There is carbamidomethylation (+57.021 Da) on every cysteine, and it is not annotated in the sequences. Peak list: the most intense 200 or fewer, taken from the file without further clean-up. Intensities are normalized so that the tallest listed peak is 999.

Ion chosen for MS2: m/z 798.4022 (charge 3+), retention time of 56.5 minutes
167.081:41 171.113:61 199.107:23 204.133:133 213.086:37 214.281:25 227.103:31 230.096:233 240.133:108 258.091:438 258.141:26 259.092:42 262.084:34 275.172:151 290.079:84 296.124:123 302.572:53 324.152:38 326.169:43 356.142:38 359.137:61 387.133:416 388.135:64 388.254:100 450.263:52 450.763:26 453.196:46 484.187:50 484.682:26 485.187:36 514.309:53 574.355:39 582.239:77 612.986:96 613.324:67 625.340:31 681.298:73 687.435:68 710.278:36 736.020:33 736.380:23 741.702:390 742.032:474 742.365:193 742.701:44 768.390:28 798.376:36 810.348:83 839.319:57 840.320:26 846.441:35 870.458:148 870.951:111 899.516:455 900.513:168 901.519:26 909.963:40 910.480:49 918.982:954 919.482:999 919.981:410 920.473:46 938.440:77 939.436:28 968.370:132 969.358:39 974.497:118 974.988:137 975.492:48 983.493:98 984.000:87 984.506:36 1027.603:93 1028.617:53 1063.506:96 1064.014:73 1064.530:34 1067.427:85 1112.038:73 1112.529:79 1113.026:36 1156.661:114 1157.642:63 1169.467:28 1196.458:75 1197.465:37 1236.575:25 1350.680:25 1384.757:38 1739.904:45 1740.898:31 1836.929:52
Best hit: AVPCEPPEEEVEKPDLSVLAGK
Posterior probability: 99%
Theoretical neutral mass: 2392.1832 Da | Protein: DUF6987 domain-containing protein (ASPBRDRAFT_130294, A0A1L9UDQ2) | Protein positions: 588-609 | Residues whose order the peaks leave open: A1-V2, P7-E9, E10-V11, P14-D15, S17-V18, G21-K22
Fragment annotation:
171.113: b2
199.107: internal EP-28
204.133: y2
213.086: internal PD
227.103: internal EP
230.096: internal PC-28
258.091: internal PC
258.141: y3-17
259.092: internal EE
262.084: internal CE-28
275.172: y3
290.079: internal CE
324.152: internal EPP
326.169: internal PDL
356.142: internal PEE
387.133: internal PCE
388.135: internal EEE
388.254: y4
450.263: y9^2+
450.763: y9^2+ M+1
453.196: internal EPPE
484.187: internal PCEP
485.187: internal PEEE
514.309: y10^2+
574.355: y6
582.239: internal PPEEE
687.435: y7
710.278: internal PCEPPE
741.702: y20^3+
742.032: y20^3+ M+1
742.365: y20^3+ M+2
742.701: y20^3+ M+3
870.458: y16^2+
899.516: y9
900.513: y9 M+1
901.519: y9 M+2
909.963: y17-18^2+
910.480: y17-17^2+
918.982: y17^2+
919.482: y17^2+ M+1
919.981: y17^2+ M+2
974.497: y18-18^2+
983.493: y18^2+
984.000: y18^2+ M+1
984.506: y18^2+ M+2
1027.603: y10
1063.506: y19^2+
1064.014: y19^2+ M+1
1112.038: y20^2+
1156.661: y11
1384.757: y13
1739.904: y16
1740.898: y16 M+1
1836.929: y17

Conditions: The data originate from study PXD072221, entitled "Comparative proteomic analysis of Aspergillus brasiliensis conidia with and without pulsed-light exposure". organism=Aspergillus brasiliensis CBS 101740. Proteins briefly migrated in SDS-PAGE, excised as a single band, cysteines alkylated, trypsin digested; label-free LC-MS/MS on a Q Exactive HF. Recorded for this sample: strain: CBS 101740; material: conidia; treatment: untreated control; dose: 0 J/cm2. The protein sample was treated with trypsin for digestion. Recorded on Q Exactive HF.